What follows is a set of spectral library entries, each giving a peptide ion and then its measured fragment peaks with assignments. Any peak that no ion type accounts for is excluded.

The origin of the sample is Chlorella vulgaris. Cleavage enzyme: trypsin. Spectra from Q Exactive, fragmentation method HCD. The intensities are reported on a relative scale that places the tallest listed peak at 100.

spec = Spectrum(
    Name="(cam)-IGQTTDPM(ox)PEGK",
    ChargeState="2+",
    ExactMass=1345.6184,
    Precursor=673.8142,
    peakList={101.071: (14, "imm. Q"), 129.102: (16, "y1-H2O"), 130.086: (5, "y1-NH3"), 143.118: (100, "a1"), 147.112: (9, "y1"), 200.139: (8, "a2"), 204.134: (9, "y2"), 228.134: (20, "b2"), 245.094: (5, "PM(ox) internal"), 284.124: (2, "PEG internal"), 315.168: (3, "y3-H2O"), 333.175: (5, "y3"), 356.191: (10, "b3"), 412.216: (4, "y4-H2O"), 430.229: (37, "y4"), 457.238: (2, "b4"), 610.318: (15, "y6-CH4SO"), 655.303: (4, "b6-H2O"), 789.339: (2, "y7"), 890.394: (4, "y8"), 991.443: (9, "y9"), 1112.516: (8, "y11-CH4SO"), 1176.516: (7, "y11")}
)
Conf.: 85%